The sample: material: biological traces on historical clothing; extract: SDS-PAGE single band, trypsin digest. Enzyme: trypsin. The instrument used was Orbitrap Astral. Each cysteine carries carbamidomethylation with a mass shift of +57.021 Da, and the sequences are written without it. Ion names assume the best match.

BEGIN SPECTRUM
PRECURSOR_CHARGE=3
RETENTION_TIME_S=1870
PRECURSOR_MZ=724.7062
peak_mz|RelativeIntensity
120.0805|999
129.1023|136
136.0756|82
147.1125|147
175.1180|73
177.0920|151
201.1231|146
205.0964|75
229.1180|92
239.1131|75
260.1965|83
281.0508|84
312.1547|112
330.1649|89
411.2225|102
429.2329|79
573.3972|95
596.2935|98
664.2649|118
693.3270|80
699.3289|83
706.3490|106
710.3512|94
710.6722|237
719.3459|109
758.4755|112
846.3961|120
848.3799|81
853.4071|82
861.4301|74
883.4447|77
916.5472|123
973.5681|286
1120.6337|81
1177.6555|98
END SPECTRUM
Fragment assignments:
  147.1125 y_1
  260.1965 y_2
  573.3972 y_5
  758.4755 y_7
  916.5472 y_9
  973.5681 y_10
  1120.6337 y_11
  1177.6555 y_12
  229.1180 b_2
  330.1649 b_3
  429.2329 b_4
  848.3799 b_8
  129.1023 y_1-H2O
  312.1547 b_3-H2O
  411.2225 b_4-H2O
  201.1231 a_2
  205.0964 int. FG
  120.0805 Imm-F
Assignment: IDTVMSNSFGFGGTNATLVLK (prob. 85%); alternatively LDTVMSNSFGFGGTNATLVLK (prob. 15%)
Chemical formula: C96H154N24O31S | Theoretical neutral mass: 2171.0933 Da | Explained intensity: 63% | Order taken from the database: I1-D2, M5-S8, G13-T14, N15-A16, T17-V19